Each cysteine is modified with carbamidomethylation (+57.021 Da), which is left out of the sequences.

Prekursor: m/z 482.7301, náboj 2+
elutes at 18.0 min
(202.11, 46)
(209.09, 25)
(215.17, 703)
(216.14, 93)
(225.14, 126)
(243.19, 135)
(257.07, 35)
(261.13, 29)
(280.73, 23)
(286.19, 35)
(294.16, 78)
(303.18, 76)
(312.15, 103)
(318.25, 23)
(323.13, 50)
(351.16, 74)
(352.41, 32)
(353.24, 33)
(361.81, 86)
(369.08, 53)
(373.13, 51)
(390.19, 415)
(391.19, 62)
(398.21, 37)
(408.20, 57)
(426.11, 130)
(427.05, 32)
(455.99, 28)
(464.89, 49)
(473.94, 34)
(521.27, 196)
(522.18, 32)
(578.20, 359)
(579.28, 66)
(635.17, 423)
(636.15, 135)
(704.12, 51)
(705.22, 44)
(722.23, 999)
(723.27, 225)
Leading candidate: ELSGGMSQR (99%)
Molecular formula: C37H65N13O15S
Calculated mass: 963.4444 Da
Cleavages seen: 6 of 8
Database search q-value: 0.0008
Protein match: Aliphatic sulfonates import ATP-binding protein SsuB (ssuB, P97027)
Taxon: Bacillus subtilis
Stretches of unproven order: E1-L2, Q8-R9
Ions assigned: 303.18 is y2; 390.19 is y3; 521.27 is y4; 261.13 is y4 2+; 578.20 is y5; 635.17 is y6; 722.23 is y7; 361.81 is y7 2+; 243.19 is b2; 286.19 is y2-NH3; 373.13 is y3-NH3; 225.14 is b2-H2O; 312.15 is b3-H2O; 369.08 is b4-H2O; 426.11 is b5-H2O; 215.17 is a2; 391.19 is y3 13C; 427.05 is b5-H2O 13C; 522.18 is y4 13C; 579.28 is y5 13C; 636.15 is y6 13C; 723.27 is y7 13C

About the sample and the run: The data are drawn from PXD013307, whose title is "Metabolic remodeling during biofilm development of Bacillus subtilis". The sample analysed here came from Bacillus subtilis subsp. subtilis NCIB 3610 = ATCC 6051 = DSM 10. Experimental condition: strain: NCIB 3610; material: pellicle biofilm cells; time: 32 h. The peptides come from proteins digested with trypsin. Fragmentation method: HCD. Expect fragment mass errors of up to 0.5 m/z.